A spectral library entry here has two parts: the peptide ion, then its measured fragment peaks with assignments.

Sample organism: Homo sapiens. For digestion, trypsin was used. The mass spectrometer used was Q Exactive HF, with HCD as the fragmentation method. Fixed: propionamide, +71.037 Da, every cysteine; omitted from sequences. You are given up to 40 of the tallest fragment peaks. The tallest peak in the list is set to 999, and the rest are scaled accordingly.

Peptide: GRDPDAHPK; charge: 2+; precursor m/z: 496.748
- 70.066 187 = imm P
- 84.081 236 = imm K-NH3
- 101.108 63 = imm K
- 104.053 96
- 106.049 48
- 110.072 240 = imm H
- 129.102 439 = y1-H2O
- 130.087 82 = y1-NH3
- 147.113 327 = y1
- 159.113 73
- 175.119 80
- 197.103 48 = b2-NH3
- 205.466 52
- 209.104 48 = internal AH
- 226.155 262 = y2-H2O
- 232.141 45
- 244.166 999 = y2
- 262.141 59
- 278.154 48
- 280.151 42
- 292.151 40
- 329.157 159 = b3
- 355.162 65
- 361.174 155
- 375.172 140 = b7²⁺
- 421.182 41 = internal PDAH
- 425.229 59
- 425.563 98
- 425.897 109
- 432.702 78
- 452.264 155 = y4
- 468.178 827
- 478.194 41
- 487.747 101 = prec-H2O²⁺
- 541.237 442 = b5
- 612.272 153 = b6
- 664.340 131 = y6
- 705.338 53
- 721.338 221 = a7
- 749.333 878 = b7
Confidence in the match: very high

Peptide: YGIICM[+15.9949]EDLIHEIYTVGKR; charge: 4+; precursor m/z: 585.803
- 169.133 91
- 175.119 89 = y1
- 197.128 79
- 199.180 125
- 221.092 143 = b2
- 251.151 93
- 298.214 132
- 334.178 113 = b3
- 360.235 128 = y3
- 372.221 297
- 381.717 91
- 398.220 176
- 434.224 119
- 449.253 113
- 547.311 238
- 551.805 156 = y9²⁺
- 560.351 79 = y5
- 631.978 146 = y15³⁺
- 646.377 95
- 662.332 175
- 679.391 118
- 723.415 163 = y6
- 743.430 999
- 762.429 385
- 775.419 350
- 780.436 253
- 786.924 93 = y13²⁺
- 814.469 195
- 836.496 130 = y7
- 860.438 126 = y14²⁺
- 874.482 198
- 887.449 83
- 887.946 111
- 915.468 118 = y15-CH4SO²⁺
- 925.497 87
- 943.505 124
- 947.468 160 = y15²⁺
- 965.544 163 = y8
- 987.575 198
- 1102.604 125 = y9
Confidence in the match: very high

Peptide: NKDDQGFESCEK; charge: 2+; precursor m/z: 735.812
- 129.102 999 = y1-H2O
- 130.087 144 = y1-NH3
- 147.113 302 = y1
- 175.118 172
- 198.124 167
- 209.092 460
- 226.119 481 = b2-NH3
- 243.146 240 = b2
- 258.145 146 = y2-H2O
- 276.156 162 = y2
- 358.173 245 = b3
- 450.203 210 = y3
- 473.195 238 = b4
- 537.235 441 = y4
- 574.799 122
- 603.316 364
- 663.308 122
- 666.273 271 = y5
- 672.288 196
- 672.375 216
- 678.789 326 = y11²⁺
- 682.265 155
- 683.784 344
- 684.284 387
- 713.800 121
- 717.351 276
- 718.297 131
- 718.371 127
- 718.778 145
- 719.286 150
- 726.358 364
- 727.296 484 = prec-NH3²⁺
- 770.454 501
- 813.346 175 = y6
- 870.367 719 = y7
- 881.482 158
- 981.401 265 = y8-NH3
- 998.424 261 = y8
- 1113.451 505 = y9
- 1228.481 971 = y10
Confidence in the match: very high

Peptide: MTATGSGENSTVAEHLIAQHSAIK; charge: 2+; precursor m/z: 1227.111
- 418.265 299 = y4
- 555.325 357 = y5
- 683.382 184 = y6
- 754.421 675 = y7
- 867.513 265 = y8
- 952.990 140 = y18²⁺
- 980.589 290 = y9
- 996.511 117 = y19²⁺
- 1025.019 189 = y20²⁺
- 1061.996 92 = b21²⁺
- 1075.549 269 = y21²⁺
- 1088.517 176 = b22-H2O²⁺
- 1097.517 255 = b22²⁺
- 1111.067 190 = y22²⁺
- 1117.650 475 = y10
- 1118.686 183
- 1136.499 105 = b12
- 1154.065 314 = b23²⁺
- 1163.646 143
- 1205.596 123
- 1209.109 137
- 1209.600 334
- 1210.086 208
- 1218.113 548 = prec-H2O²⁺
- 1218.604 999 = prec-NH3²⁺
- 1246.686 299 = y11
- 1317.726 688 = y12
- 1416.796 234 = y13
- 1473.628 178 = b15
- 1517.845 204 = y14
- 1586.713 261 = b16
- 1604.889 196 = y15
- 1605.872 191
- 1699.802 333 = b17
- 1718.923 219 = y16
- 1770.841 168 = b18
- 1898.911 196 = b19
- 1904.988 165 = y18
- 2035.938 95 = b20
- 2049.045 138 = y20
Confidence in the match: very high